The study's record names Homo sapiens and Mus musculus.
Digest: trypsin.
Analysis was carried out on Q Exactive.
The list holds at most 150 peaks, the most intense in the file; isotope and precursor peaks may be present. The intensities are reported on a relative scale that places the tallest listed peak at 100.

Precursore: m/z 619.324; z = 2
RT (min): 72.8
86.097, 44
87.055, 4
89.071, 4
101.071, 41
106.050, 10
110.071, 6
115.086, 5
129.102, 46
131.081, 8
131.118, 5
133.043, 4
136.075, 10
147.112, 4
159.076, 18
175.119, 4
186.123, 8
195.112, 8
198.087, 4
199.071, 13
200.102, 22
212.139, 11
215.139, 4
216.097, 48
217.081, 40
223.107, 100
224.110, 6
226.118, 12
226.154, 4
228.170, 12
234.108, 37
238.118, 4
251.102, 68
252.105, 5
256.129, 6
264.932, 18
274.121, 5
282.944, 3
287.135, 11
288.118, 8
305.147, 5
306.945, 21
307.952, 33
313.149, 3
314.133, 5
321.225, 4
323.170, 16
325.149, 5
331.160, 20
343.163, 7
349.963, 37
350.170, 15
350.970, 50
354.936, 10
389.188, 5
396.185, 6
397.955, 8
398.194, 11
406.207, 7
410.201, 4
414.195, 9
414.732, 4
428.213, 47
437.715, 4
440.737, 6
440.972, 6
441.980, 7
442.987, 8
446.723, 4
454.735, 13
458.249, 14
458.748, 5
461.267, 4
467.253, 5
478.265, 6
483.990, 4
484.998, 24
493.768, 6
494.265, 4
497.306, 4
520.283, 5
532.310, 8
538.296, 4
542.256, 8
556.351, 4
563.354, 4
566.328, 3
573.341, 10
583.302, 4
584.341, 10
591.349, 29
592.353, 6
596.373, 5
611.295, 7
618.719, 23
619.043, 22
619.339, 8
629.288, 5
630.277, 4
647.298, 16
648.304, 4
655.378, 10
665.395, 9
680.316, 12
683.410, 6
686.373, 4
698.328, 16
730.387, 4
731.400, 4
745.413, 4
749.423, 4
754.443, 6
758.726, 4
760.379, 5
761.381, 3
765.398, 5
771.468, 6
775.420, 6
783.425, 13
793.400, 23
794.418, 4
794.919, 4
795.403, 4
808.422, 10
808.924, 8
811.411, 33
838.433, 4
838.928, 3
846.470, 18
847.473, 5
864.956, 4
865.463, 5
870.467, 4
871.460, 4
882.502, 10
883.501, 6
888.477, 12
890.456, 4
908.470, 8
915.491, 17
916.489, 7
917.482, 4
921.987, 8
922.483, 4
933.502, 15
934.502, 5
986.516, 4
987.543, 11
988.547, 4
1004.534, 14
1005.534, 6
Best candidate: SYVKLPSASAQS
Estimated confidence: 99%
Alternative assignments: none
Modifications: none
Elemental formula: C54H88N14O19
Calculated monoisotopic mass: 1236.6350 Da
Matched intensity: 46%
Bonds covered: 8 of 11
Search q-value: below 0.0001
From protein: Large ribosomal subunit protein uL2m (MRPL2, Q5T653)
Measured neutral mass: 1236.633 Da
Residues whose order the peaks leave open: S1-Y2, P6-A8
Fragment annotation: imm(L/I) 86.097; imm(Q) 101.071; y1 106.050; internal SA-CO 131.081; imm(Y) 136.075; internal SA 159.076; internal AQ 200.102; y2-H2O 216.097; y2-NH3 217.081; a2 223.107; a2 13C 224.110; internal VK 228.170; y2 234.108; internal PSA-H2O 238.118; b2 251.102; b2 13C 252.105; internal PSA 256.129; y3-H2O 287.135; y3-NH3 288.118; y3 305.147; internal PSAS 343.163; b3 350.170; internal PSASA 414.195; b8-H2O++ 414.732; b9-H2O++ 458.249; b9-H2O++ 13C 458.748; b9++ 467.253; b4 478.265; b10-H2O++ 493.768; internal PSASAQ 542.256; a5 563.354; b5-H2O 573.341; b5 591.349; b5 13C 592.353; y7-H2O 629.288; y7-NH3 630.277; y7 647.298; y7 13C 648.304; y8 760.379; y8 13C 761.381; b8 846.470; b8 13C 847.473; y9-H2O 870.467; y9 888.477; b9-H2O 915.491; b9-H2O 13C 916.489; b9 933.502; b9 13C 934.502; y10 987.543; y10 13C 988.547; b10 1004.534; b10 13C 1005.534